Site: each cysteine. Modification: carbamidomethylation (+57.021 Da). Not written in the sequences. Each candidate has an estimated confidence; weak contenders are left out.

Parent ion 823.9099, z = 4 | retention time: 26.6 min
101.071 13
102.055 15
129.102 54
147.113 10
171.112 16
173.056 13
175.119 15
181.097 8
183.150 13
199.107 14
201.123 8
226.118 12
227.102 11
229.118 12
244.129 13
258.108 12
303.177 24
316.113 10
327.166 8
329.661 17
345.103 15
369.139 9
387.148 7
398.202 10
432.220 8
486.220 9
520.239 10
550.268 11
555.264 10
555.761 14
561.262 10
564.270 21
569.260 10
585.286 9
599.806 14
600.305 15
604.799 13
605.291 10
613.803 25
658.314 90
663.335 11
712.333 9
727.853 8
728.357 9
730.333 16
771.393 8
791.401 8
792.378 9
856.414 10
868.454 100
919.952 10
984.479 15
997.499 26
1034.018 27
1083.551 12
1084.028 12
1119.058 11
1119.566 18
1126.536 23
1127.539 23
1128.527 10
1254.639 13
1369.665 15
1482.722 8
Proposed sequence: DGGDKKEPTQAVVEEQVLDKEEPLPEEQR
Posterior probability: 99%
Modified residues: none; Calculated monoisotopic mass: 3291.6107 Da; Mass error: -0.0 ppm; Backbone bonds with an ion: 22 of 28; Source protein: Band 4.1-like protein 2 (EPB41L2, O43491); Residues: 95-123; Taxon: Homo sapiens; Precursor neutral mass: 3291.610 Da; Stretches of unproven order: D1-G2, G3-D4, K5-E7, P8-Q10
Peak labels:
101.071	imm. Q
102.055	imm. E
171.112	internal AV
173.056	b2
175.119	y1
181.097	internal PT-H2O
199.107	internal PT
201.123	internal VE-CO
227.102	internal EP
229.118	internal VE
244.129	internal DK
258.108	internal EQ
303.177	y2
327.166	internal PTQ
329.661	y5 2+
345.103	b4
369.139	internal EEQ-H2O
387.148	internal EEQ
398.202	internal PTQA
432.220	y3
486.220	internal VEEQ
520.239	b10-NH3 2+
555.264	b11-H2O 2+
555.761	b11-NH3 2+
561.262	y4
564.270	b11 2+
604.799	b12-H2O 2+
605.291	b12-NH3 2+
613.803	b12 2+
658.314	y5
663.335	b13 2+
712.333	b7-H2O
727.853	b14 2+
728.357	b14 2+ 13C
730.333	b7
771.393	y6
791.401	y13 2+
792.378	b15 2+
856.414	b16 2+
868.454	y7
919.952	y15 2+
984.479	y16 2+
997.499	y8
1034.018	y17 2+
1083.551	y18 2+
1084.028	b20 2+
1119.058	y19 2+
1119.566	y19 2+ 13C
1126.536	y9
1127.539	b11
1254.639	y10
1369.665	y11
1482.722	y12

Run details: Origin (species): Homo sapiens. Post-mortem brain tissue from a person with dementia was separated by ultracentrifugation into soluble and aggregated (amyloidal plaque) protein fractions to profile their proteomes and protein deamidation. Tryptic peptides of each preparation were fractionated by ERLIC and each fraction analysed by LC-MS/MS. Recorded for this sample: run type: fraction series; material: post-mortem brain tissue; clinical group: dementia; fraction: ERLIC fraction 13. Digestion of the proteins employed trypsin. Precursor fragmentation: HCD.